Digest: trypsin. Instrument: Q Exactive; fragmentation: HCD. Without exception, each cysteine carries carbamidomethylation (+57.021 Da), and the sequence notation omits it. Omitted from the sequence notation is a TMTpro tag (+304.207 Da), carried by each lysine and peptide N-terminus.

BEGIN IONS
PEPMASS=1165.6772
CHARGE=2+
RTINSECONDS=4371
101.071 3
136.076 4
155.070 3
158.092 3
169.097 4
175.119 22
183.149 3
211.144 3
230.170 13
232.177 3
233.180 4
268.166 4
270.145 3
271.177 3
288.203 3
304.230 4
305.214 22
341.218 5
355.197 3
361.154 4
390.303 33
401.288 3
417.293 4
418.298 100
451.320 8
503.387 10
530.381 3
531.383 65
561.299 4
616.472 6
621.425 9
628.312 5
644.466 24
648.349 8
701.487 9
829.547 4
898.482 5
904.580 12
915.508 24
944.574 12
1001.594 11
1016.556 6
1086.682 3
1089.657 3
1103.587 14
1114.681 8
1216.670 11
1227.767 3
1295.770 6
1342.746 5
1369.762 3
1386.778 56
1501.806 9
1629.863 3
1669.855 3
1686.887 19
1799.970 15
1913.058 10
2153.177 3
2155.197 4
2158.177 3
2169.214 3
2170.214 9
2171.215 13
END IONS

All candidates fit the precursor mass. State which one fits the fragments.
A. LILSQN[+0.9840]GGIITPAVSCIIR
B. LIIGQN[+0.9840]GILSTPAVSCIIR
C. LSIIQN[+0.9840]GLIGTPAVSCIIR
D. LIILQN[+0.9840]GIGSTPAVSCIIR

B = LIIGQN[+0.9840]GILSTPAVSCIIR. The counts of b and y ions that match are 12 for A, 23 for B, 8 for C and 14 for D.

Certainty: 99%
Annotated peaks:
101.071	immonium Q
158.092	y(1)-NH3
169.097	internal-PA
175.119	y(1)
268.166	internal-PAV
270.145	internal-TPA
271.177	y(2)-NH3
288.203	y(2)
305.214	whole tag
355.197	internal-PAVS
361.154	internal-SCI
390.303	a(1)
401.288	y(3)
418.298	b(1)
503.387	a(2)
531.383	b(2)
616.472	a(3)
628.312	internal-PAVSCI
644.466	b(3)
648.349	y(5)
701.487	b(4)
829.547	b(5)
898.482	y(8)-NH3
915.508	y(8)
944.574	b(6)
1001.594	b(7)
1016.556	y(9)
1086.682	a(8)
1103.587	y(10)
1114.681	b(8)
1216.670	y(11)
1227.767	b(9)
1369.762	y(13)-NH3
1386.778	y(13)
1501.806	y(14)
1629.863	y(15)
1669.855	y(16)-NH3
1686.887	y(16)
1799.970	y(17)
1913.058	y(18)